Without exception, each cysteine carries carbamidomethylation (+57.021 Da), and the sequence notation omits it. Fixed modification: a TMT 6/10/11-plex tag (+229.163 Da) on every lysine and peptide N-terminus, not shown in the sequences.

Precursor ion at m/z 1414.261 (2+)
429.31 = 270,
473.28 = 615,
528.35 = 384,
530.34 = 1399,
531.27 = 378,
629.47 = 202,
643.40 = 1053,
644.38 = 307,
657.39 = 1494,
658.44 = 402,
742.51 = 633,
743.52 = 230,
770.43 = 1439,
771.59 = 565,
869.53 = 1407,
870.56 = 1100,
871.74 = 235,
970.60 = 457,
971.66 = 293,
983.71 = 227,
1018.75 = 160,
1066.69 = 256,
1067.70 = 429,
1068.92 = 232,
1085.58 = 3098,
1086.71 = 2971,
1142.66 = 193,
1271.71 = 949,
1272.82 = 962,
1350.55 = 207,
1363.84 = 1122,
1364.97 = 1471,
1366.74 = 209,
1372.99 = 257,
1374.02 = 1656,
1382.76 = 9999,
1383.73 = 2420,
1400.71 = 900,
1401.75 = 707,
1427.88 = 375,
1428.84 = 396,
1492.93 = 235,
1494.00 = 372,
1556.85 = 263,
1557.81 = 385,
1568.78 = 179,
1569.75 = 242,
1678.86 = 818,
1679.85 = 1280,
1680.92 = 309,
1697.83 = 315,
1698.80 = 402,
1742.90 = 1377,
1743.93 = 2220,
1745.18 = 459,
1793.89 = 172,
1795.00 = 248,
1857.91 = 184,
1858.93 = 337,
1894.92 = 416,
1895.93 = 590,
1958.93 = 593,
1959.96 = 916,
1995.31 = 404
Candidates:
1. AQVEIVTDGEEPAEM(ox)IQVLGPK (prob. 99%)
Chemical formula: C118[13C]8H209N27[15N]2O41S; Theoretical neutral mass: 2826.5091 Da; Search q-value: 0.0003; Protein: Macrophage-capping protein (CAPG, P40121); Protein positions: 206-227; Taxon: Homo sapiens; Neutral mass: 2826.507 Da; Order taken from the database: A1-Q2, P12-A13, P21-K22
Peak annotations:
429.31 = 270 b2,
473.28 = 615 y2,
528.35 = 384 b3,
530.34 = 1399 y3,
531.27 = 378 y3+i,
629.47 = 202 a4,
643.40 = 1053 y4,
644.38 = 307 y4+i,
657.39 = 1494 b4,
658.44 = 402 b4+i,
742.51 = 633 y5,
743.52 = 230 y5+i,
770.43 = 1439 b5,
771.59 = 565 b5+i,
869.53 = 1407 b6,
870.56 = 1100 y6,
871.74 = 235 y6+i,
970.60 = 457 b7,
971.66 = 293 b7+i,
983.71 = 227 y7,
1018.75 = 160 unknown,
1066.69 = 256 unknown,
1067.70 = 429 b8-H2O,
1068.92 = 232 unknown,
1085.58 = 3098 b8,
1086.71 = 2971 unknown,
1142.66 = 193 b9,
1271.71 = 949 b10,
1272.82 = 962 unknown,
1350.55 = 207 unknown,
1363.84 = 1122 unknown,
1364.97 = 1471 unknown,
1366.74 = 209 unknown,
1372.99 = 257 unknown,
1374.02 = 1656 unknown,
1382.76 = 9999 b11-H2O,
1383.73 = 2420 b11-H2O+i,
1400.71 = 900 b11,
1401.75 = 707 b11+i,
1427.88 = 375 y11,
1428.84 = 396 y11+i,
1492.93 = 235 unknown,
1494.00 = 372 unknown,
1556.85 = 263 y12,
1557.81 = 385 unknown,
1568.78 = 179 b13,
1569.75 = 242 unknown,
1678.86 = 818 unknown,
1679.85 = 1280 b14-H2O,
1680.92 = 309 unknown,
1697.83 = 315 b14,
1698.80 = 402 b14+i,
1742.90 = 1377 y14,
1743.93 = 2220 unknown,
1745.18 = 459 unknown,
1793.89 = 172 unknown,
1795.00 = 248 unknown,
1857.91 = 184 y15,
1858.93 = 337 unknown,
1894.92 = 416 unknown,
1895.93 = 590 unknown,
1958.93 = 593 y16,
1959.96 = 916 unknown,
1995.31 = 404 unknown

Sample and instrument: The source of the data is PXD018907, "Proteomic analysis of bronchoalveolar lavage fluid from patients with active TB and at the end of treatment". The specimen is from Homo sapiens. Digestion enzyme: trypsin. Run on Orbitrap Fusion Lumos, fragmented with CID. MS2 resolution: low (0.5 m/z tolerance).